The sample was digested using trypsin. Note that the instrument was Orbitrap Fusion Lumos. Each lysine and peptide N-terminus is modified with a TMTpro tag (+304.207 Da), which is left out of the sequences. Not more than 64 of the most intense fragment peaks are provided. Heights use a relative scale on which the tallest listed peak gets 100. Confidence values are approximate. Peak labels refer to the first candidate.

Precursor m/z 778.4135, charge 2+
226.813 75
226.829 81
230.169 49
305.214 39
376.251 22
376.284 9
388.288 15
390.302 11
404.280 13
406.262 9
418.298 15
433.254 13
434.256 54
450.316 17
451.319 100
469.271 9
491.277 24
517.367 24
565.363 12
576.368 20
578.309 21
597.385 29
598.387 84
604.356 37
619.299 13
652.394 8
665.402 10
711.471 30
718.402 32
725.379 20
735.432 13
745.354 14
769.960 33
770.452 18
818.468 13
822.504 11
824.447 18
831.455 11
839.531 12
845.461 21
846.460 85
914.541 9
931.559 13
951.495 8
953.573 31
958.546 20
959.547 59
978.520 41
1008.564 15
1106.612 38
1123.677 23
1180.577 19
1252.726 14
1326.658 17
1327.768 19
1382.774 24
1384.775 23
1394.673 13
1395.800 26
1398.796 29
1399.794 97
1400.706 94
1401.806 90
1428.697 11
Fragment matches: 305.21: cleaved tag, 376.25: b1, 578.31: b3, 619.30: y6, 725.38: b4, 824.45: b5, 831.46: y8, 978.52: y9, 1008.56: b7, 1180.58: y11
Possible peptides:
1. ASDFVLAMGQGR (very likely, 90%)
Modified residues: only the fixed ones; Formula: C61[13C]7H111N17[15N]2O20S; Error: -1.6 ppm; Backbone bonds with an ion: 6 of 11; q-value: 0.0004
Another precursor seems to contribute: EGLNQIFK (2+, m/z 778.97): 451.32: y1, 491.28: b2, 598.39: y2, 711.47: y3, 718.40: b4, 839.53: y4, 846.46: b5, 953.57: y5, 959.55: b6, 1106.61: b7, 1123.68: y7